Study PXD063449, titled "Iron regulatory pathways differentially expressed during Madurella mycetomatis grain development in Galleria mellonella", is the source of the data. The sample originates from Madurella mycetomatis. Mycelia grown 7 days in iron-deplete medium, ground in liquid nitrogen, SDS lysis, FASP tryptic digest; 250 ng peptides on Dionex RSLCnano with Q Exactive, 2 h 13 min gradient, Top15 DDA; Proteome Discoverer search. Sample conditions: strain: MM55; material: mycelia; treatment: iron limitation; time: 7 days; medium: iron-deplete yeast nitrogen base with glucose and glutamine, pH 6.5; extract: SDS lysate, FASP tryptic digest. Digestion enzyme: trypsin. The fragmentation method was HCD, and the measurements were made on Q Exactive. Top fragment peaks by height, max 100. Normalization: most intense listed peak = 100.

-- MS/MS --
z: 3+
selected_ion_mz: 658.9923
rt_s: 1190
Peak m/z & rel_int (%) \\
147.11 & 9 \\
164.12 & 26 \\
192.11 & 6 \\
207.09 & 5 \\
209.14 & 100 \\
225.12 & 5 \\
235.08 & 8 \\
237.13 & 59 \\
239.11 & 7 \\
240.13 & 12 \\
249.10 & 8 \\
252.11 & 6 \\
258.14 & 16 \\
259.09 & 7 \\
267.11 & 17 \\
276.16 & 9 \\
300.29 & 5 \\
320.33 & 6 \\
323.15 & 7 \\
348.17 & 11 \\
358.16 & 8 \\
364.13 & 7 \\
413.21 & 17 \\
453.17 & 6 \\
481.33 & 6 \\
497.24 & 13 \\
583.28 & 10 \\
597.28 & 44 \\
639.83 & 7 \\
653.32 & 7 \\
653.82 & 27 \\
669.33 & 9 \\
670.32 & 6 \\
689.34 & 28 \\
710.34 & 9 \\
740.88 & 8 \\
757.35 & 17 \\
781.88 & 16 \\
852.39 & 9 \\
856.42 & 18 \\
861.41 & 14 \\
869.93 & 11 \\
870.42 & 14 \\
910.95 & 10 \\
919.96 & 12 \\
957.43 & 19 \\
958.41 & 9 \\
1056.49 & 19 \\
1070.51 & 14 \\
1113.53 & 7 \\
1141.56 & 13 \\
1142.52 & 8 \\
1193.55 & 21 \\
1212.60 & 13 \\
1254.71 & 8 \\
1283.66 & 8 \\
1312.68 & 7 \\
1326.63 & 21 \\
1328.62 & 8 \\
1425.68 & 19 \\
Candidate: HVEELRGGDAELAANHEK [very strong, 99%]
Modified residues: none
Formula: C82H131N27O30
Explained intensity: 57%
Bonds covered: 9 of 17
Order not fixed by the main ion series: H1-V2, L5-D9, A10-E11, A14-N15
Identified fragments: {"209.14": "a2", "237.13": "b2", "597.28": "b11++", "689.34": "b13++", "653.82": "b12++", "1193.55": "b11", "413.21": "y3", "267.11": "HE internal", "258.14": "y2-H2O", "781.88": "b15++", "870.42": "y16++ M+1", "861.41": "b8-NH3", "497.24": "b9++", "869.93": "y16++", "348.17": "b3-H2O", "147.11": "y1", "669.33": "y6", "276.16": "y2", "740.88": "y14++", "249.10": "HE-H2O internal", "358.16": "VEE internal", "323.15": "ANH internal", "653.32": "precursor-NH3+++", "239.11": "HE-CO internal", "252.11": "NH internal"}